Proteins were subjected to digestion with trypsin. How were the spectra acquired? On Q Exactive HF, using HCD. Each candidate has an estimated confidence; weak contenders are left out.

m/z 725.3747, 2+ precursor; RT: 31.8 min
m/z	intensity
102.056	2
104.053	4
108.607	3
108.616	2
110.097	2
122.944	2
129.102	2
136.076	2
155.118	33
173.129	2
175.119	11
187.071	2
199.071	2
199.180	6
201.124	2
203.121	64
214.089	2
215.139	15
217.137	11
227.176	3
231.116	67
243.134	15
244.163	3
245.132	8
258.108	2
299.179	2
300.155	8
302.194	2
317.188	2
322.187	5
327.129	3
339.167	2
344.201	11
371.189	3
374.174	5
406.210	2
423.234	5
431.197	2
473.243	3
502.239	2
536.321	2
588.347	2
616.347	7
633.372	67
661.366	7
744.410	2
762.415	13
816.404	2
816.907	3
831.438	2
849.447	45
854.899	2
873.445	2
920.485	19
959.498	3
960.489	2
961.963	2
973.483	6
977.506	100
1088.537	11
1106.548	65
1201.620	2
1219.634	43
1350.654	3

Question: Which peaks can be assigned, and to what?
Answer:
m/z 102.056: immonium E
m/z 104.053: immonium M
m/z 175.119: y_1
m/z 187.071: int. EG
m/z 203.121: a_2
m/z 215.139: int. LT
m/z 217.137: int. ML-CO
m/z 231.116: b_2
m/z 243.134: int. LE
m/z 245.132: int. ML
m/z 258.108: int. EGA
m/z 300.155: int. LEG
m/z 322.187: y_2
m/z 344.201: b_3
m/z 374.174: int. MLE
m/z 406.210: y_3-NH3
m/z 423.234: y_3
m/z 431.197: int. MLEG
m/z 473.243: b_4
m/z 536.321: y_4
m/z 616.347: y_5-NH3
m/z 633.372: y_5
m/z 744.410: y_6-H2O
m/z 762.415: y_6
m/z 831.438: y_7-H2O
m/z 849.447: y_7
m/z 920.485: y_8
m/z 959.498: y_9-H2O
m/z 977.506: y_9
m/z 1088.537: y_10-H2O
m/z 1106.548: y_10
m/z 1201.620: y_11-H2O
m/z 1219.634: y_11

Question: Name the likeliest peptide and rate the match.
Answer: VMLEGASEPLTFR
Assignment confidence: very high, 99%

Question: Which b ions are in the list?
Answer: b2, b3 and b4.

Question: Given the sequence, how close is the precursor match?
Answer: Calc. m/z 725.3740, error +1.0 ppm.

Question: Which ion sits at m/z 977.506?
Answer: At m/z 977.506 the ion is y_9, which denotes the last 9 residues (GASEPLTFR), charge 1+.

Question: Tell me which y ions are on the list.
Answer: y1, y2, y3, y4, y5, y6, y7, y8, y9, y10 and y11.